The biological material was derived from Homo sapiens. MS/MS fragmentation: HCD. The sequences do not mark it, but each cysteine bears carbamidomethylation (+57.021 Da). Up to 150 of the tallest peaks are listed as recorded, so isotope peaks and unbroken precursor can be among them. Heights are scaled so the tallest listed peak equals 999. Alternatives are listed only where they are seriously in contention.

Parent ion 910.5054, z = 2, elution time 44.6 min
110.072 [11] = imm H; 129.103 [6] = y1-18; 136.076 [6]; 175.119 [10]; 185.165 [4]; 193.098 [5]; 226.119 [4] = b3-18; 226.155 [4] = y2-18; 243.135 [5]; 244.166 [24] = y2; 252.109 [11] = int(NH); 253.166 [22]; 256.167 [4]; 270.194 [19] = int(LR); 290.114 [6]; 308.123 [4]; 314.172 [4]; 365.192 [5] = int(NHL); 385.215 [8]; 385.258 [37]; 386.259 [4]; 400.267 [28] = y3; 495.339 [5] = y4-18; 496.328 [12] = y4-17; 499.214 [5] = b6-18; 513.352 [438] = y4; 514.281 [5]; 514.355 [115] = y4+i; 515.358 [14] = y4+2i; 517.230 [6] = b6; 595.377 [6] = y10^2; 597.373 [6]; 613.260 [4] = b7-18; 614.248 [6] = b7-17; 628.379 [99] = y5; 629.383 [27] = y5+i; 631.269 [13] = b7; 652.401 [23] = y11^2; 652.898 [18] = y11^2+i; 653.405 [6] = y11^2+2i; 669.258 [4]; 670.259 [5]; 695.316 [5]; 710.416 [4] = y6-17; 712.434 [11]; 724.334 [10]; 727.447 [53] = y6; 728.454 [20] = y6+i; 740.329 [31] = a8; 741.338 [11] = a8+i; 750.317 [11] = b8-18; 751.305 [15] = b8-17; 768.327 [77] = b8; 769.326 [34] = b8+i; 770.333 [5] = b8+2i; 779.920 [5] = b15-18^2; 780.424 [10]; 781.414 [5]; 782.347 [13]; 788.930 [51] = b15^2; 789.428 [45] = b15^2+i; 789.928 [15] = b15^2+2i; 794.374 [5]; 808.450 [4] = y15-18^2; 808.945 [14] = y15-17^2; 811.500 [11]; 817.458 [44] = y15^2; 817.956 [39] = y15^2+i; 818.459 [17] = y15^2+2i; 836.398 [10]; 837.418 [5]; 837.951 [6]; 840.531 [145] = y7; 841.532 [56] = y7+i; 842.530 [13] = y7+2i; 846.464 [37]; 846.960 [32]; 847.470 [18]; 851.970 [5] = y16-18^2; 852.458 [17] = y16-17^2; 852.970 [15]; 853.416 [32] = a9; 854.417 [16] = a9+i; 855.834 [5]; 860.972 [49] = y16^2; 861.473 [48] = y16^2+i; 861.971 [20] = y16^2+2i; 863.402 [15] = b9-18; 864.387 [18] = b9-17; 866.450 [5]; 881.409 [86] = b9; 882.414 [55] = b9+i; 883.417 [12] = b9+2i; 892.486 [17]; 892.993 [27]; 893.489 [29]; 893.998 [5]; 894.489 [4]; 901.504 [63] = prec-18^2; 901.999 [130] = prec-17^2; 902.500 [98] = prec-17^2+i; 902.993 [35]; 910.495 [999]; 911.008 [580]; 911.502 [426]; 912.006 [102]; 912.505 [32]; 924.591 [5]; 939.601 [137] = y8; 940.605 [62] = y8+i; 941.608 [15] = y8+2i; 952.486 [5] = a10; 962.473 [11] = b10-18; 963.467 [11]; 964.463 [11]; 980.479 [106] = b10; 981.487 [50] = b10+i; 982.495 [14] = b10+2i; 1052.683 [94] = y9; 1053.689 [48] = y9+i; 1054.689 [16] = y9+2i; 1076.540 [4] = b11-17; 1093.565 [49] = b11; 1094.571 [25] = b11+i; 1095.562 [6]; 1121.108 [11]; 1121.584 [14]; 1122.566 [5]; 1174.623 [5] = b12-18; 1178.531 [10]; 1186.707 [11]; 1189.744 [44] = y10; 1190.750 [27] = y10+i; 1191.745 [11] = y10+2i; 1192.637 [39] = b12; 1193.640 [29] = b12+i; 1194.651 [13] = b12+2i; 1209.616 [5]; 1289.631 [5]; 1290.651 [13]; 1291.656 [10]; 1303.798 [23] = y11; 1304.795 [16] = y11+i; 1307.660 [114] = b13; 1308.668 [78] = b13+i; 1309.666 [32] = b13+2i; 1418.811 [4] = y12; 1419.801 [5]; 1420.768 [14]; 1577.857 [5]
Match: VSGGTDNHLVLVDLRPK
Assignment confidence: 99%
Modifications: none | Monoisotopic mass: 1818.9952 Da | Mass error: +0.6 ppm | Bond coverage: 13 of 16 | From protein: Serine hydroxymethyltransferase, mitochondrial (SHMT2, P34897) | Protein's organism: Homo sapiens | Order not fixed by the main ion series: G3-T5, P16-K17